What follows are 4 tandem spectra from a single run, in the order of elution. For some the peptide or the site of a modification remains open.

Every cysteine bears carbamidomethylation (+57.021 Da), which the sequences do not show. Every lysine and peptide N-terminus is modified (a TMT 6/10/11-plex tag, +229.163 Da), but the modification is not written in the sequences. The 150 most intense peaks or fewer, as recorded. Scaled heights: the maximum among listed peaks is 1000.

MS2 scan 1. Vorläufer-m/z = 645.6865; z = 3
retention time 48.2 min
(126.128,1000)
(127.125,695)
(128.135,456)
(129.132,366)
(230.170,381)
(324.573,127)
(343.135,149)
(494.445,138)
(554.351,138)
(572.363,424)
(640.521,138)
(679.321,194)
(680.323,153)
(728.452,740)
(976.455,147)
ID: GALTVGITNTVGSSICR
Match probability: 0.60
What each peak is: reporter ion at 126.128, reporter ion at 127.125, reporter ion at 128.135, reporter ion at 129.132, whole tag at 230.170, b4-H2O at 554.351, b4 at 572.363, y6 at 679.321, y6 isotope at 680.323, b6 at 728.452, y9-NH3 at 976.455

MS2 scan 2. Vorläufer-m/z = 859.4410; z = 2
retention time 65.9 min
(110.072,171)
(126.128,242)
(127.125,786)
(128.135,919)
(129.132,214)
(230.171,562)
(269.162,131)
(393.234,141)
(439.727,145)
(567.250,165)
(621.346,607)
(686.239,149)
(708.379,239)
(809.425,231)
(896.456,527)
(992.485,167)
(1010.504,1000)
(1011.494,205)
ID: YLDSTSNVGSGIIY
Match probability: 0.90
Calculated monoisotopic mass: 1716.8773 Da | Share of listed intensity explained: 85% | Cleavages seen: 6 of 13
What each peak is: reporter ion at 126.128, reporter ion at 127.125, reporter ion at 128.135, reporter ion at 129.132, whole tag at 230.171, b1 at 393.234, b3 at 621.346, b4 at 708.379, b5 at 809.425, b6 at 896.456, b7-H2O at 992.485, b7 at 1010.504

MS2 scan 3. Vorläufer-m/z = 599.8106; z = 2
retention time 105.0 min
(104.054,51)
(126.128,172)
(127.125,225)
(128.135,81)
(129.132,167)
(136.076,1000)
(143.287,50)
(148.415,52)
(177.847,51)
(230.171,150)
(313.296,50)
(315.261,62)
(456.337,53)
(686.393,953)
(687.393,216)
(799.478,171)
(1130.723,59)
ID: ILDDLMYS
Match probability: 0.50
What each peak is: immonium M at 104.054, reporter ion at 126.128, reporter ion at 127.125, reporter ion at 128.135, reporter ion at 129.132, immonium Y at 136.076, whole tag at 230.171, a1 at 315.261, b2 at 456.337, b4 at 686.393, b4 isotope at 687.393, b5 at 799.478

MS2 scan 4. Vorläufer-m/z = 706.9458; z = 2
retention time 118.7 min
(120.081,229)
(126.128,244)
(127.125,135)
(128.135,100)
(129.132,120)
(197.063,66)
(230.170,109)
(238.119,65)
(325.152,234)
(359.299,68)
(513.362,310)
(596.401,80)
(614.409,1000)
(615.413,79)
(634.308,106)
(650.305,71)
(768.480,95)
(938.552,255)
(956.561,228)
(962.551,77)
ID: GLLTPGTSLVLL
Match probability: 0.85
Calculated monoisotopic mass: 1411.8853 Da | Share of listed intensity explained: 75% | Cleavages seen: 4 of 11
What each peak is: reporter ion at 126.128, reporter ion at 127.125, reporter ion at 128.135, reporter ion at 129.132, whole tag at 230.170, b3 at 513.362, b4-H2O at 596.401, b4 at 614.409, b4 isotope at 615.413, b6 at 768.480, b8-H2O at 938.552, b8 at 956.561

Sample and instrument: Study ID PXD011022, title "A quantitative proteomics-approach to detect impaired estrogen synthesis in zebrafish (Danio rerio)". Taxonomy: Danio rerio. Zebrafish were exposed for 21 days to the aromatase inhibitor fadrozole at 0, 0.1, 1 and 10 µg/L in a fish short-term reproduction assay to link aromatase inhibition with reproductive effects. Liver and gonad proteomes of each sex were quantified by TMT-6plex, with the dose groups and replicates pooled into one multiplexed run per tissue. The peptides come from proteins digested with trypsin. MS instrument: Q Exactive.